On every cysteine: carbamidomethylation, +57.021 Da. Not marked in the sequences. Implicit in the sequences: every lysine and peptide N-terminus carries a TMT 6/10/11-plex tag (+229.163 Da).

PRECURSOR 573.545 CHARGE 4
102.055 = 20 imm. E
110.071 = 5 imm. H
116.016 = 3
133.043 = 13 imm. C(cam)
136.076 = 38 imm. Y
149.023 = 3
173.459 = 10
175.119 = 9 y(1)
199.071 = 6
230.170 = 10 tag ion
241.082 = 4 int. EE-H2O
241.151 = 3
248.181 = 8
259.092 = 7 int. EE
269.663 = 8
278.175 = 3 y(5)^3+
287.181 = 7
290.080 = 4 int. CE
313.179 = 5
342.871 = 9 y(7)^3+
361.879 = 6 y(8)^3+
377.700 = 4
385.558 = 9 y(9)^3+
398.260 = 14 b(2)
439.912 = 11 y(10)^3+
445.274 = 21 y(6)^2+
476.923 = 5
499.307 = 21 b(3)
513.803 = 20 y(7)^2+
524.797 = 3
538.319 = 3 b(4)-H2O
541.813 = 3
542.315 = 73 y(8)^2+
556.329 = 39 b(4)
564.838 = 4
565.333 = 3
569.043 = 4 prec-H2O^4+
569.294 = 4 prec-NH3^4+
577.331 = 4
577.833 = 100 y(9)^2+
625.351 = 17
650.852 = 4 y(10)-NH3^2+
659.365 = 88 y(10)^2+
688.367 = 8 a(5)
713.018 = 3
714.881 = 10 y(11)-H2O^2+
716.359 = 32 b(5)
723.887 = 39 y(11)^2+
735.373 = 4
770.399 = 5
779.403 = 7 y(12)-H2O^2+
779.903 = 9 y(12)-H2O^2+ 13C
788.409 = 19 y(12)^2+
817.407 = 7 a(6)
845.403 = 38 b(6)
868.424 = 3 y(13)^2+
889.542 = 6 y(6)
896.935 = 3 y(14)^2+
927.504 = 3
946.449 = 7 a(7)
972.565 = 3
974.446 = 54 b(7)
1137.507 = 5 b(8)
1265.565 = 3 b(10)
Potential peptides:
  PATGCEEYAGHGQATKR - very high, 99%
Modified residues: only the fixed ones; Elemental formula: C91[13C]8H157N27[15N]2O31S; Intensity explained: 87%; Backbone bonds with an ion: 12 of 16; Protein match: Golgi-associated RAB2 interactor protein 4 (GARIN4, Q8IYT1); Protein's organism: Homo sapiens; Precursor neutral mass: 2290.151 Da

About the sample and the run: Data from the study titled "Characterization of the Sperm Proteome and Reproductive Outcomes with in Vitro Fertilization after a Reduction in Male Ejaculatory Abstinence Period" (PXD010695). Organism(s): Homo sapiens. The sample: material: sperm from semen; clinical group: normal. Proteolysis was carried out with trypsin. Setup: Orbitrap Fusion, HCD.